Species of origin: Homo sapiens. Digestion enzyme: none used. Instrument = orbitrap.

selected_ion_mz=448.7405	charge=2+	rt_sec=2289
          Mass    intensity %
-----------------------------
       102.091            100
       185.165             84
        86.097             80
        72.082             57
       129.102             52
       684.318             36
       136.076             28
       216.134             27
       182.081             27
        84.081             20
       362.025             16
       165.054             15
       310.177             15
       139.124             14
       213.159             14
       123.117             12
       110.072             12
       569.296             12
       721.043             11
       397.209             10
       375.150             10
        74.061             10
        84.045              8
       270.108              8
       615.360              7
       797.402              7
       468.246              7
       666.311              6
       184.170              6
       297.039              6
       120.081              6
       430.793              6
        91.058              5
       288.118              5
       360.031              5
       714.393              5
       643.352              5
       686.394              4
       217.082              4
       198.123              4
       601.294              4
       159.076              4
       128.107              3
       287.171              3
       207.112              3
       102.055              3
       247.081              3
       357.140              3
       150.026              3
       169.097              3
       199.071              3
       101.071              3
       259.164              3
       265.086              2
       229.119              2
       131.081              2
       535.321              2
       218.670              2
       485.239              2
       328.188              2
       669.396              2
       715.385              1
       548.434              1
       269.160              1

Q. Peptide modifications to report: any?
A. Nope.

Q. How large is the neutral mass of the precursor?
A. (m/z − 1.00728) × 2 = 895.466 Da.

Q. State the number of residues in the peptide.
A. 8 residues long.

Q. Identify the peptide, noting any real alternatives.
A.
* VIDTASKY - very high, 99%

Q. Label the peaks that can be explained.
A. 182.081 = y1 +Y, 310.177 = y2 +K, 397.209 = y3 +S, 468.246 = y4 +A, 569.296 = y5 +T, 684.318 = y6 +D, 797.402 = y7 +I, 213.159 = b2 +VI, 328.188 = b3 +D, 666.311 = y6-18, 185.165 = a2, 131.081 = int AS-28, 159.076 = int AS, 198.123 = int SK-18, 199.071 = int DT-18, 216.134 = int SK, 217.082 = int DT, 229.119 = int ID, 269.160 = int ASK-18, 270.108 = int DTA-18, 287.171 = int ASK, 288.118 = int DTA, 375.150 = int DTAS, 72.082 = immonium V, 74.061 = immonium T, 84.081 = immonium K-17, 86.097 = immonium L/I, 136.076 = immonium Y

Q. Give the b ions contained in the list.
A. b2 and b3.